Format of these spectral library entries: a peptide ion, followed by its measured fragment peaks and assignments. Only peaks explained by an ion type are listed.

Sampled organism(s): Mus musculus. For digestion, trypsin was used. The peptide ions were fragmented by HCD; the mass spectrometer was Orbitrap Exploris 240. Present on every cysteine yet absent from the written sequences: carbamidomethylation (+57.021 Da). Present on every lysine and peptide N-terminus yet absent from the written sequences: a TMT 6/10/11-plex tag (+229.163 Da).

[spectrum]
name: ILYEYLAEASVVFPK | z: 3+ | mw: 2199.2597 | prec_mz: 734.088
120.079 87 <imm(F)>
136.074 370 <imm(Y)>
183.074 80 <int AE-H2O>
187.105 94 <int SV>
201.084 165 <int AE>
230.166 215 <intact tag>
343.249 60 <b1>
376.269 309 <y1>
456.333 73 <b2>
473.321 999 <y2>
602.376 60 <y3-H2O>
619.391 116 <b3>
620.387 334 <y3>
719.453 287 <y4>
748.432 645 <b4>
818.527 49 <y5>
905.553 70 <y6>
911.492 767 <b5>
1024.573 292 <b6>
1095.612 134 <b7>
1364.707 64 <b10-H2O>
Reliability: 90%